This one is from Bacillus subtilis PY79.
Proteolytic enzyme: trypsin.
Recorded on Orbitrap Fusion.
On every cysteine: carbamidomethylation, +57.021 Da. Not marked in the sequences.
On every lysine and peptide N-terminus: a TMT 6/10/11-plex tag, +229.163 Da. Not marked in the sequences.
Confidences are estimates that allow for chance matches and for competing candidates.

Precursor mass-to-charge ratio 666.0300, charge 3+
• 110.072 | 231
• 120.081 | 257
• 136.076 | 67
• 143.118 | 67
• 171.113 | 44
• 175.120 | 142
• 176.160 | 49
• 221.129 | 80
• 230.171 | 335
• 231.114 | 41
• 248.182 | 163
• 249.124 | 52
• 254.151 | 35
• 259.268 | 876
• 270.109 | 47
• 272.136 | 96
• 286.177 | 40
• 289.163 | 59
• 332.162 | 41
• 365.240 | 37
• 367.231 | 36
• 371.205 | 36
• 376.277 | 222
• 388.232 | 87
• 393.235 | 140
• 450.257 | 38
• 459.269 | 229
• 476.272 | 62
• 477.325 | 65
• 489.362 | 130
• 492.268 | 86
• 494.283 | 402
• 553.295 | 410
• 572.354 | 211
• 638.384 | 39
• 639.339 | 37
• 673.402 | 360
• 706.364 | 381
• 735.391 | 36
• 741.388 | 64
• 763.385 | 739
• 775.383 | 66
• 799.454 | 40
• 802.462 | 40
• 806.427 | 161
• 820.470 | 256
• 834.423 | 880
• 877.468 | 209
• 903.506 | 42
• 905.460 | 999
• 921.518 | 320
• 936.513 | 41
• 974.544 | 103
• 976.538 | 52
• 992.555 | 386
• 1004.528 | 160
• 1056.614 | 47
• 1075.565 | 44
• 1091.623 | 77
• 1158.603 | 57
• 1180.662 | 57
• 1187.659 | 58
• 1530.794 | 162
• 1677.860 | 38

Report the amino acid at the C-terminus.
R, arginine.

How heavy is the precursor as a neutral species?
Neutral mass = 3 × (m/z − 1.00728) = 1995.068 Da.

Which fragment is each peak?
[(120.081, "immonium F"), (136.076, "immonium Y"), (143.118, "internal AV-CO"), (171.113, "internal AV"), (175.120, "y1"), (221.129, "internal TF-CO"), (230.171, "whole tag"), (231.114, "internal TF-H2O"), (249.124, "internal TF"), (270.109, "internal PN[Deamidated]G"), (272.136, "y2-NH3"), (286.177, "internal TLA"), (289.163, "y2"), (365.240, "a1"), (371.205, "y3-NH3"), (388.232, "y3"), (393.235, "b1"), (459.269, "y4"), (476.272, "b2-H2O"), (494.283, "b2"), (572.354, "y5"), (673.402, "y6"), (706.364, "b4"), (735.391, "a5"), (763.385, "b5"), (802.462, "y7-H2O"), (806.427, "a6"), (820.470, "y7"), (834.423, "b6"), (877.468, "a7"), (903.506, "y8-H2O"), (905.460, "b7"), (921.518, "y8"), (974.544, "y9-H2O"), (976.538, "a8"), (992.555, "y9"), (1004.528, "b8"), (1075.565, "b9"), (1091.623, "y10"), (1158.603, "b10-H2O")]

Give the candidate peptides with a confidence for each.
YTPN[Deamidated]GAAVATFTLAVNR [98%]

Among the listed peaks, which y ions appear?
y1, y2, y3, y4, y5, y6, y7, y8, y9 and y10.

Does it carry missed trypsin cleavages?
Missed sites: 0.